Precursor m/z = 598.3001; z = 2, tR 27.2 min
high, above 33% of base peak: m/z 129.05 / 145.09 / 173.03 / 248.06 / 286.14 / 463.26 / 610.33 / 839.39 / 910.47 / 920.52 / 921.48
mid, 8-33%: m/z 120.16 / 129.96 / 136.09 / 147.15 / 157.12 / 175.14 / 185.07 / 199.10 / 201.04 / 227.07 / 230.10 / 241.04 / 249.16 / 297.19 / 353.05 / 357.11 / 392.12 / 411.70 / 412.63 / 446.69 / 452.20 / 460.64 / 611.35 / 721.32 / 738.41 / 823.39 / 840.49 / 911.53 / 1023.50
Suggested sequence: TALATQFAC(+57.02)GR
Conf.: 0.99
Modifications: carbamidomethylation on C9
Chemical formula: C50H82N16O16S
Calculated monoisotopic mass: 1194.5815 Da
Intensity explained: 55%
Bond coverage: 8 of 10
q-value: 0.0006
Measured neutral mass: 1194.586 Da
Order not fixed by the main ion series: T1-A2, C9-G10
Fragment annotation: 175.14 is y1, 392.12 is y3, 463.26 is y4, 610.33 is y5, 738.41 is y6, 839.39 is y7, 910.47 is y8, 1023.50 is y9, 173.03 is b2, 286.14 is b3, 357.11 is b4, 157.12 is y1-H2O, 721.32 is y6-NH3, 145.09 is a2, 120.16 is imm. F, 611.35 is y5 13C, 840.49 is y7 13C, 911.53 is y8 13C

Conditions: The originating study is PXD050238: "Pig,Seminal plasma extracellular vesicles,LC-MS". Source organism: Sus scrofa domesticus. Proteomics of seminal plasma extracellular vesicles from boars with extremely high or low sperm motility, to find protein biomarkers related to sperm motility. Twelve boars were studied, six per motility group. Recorded for this sample: strain: Yorkshire; material: seminal plasma extracellular vesicles; extract: ultracentrifugation-isolated vesicles, urea lysis, FASP trypsin digest. The proteins underwent trypsin digestion. Mass spectrometer: Orbitrap Fusion. Fragmentation method: HCD. Fragment m/z values are accurate only to about 0.5.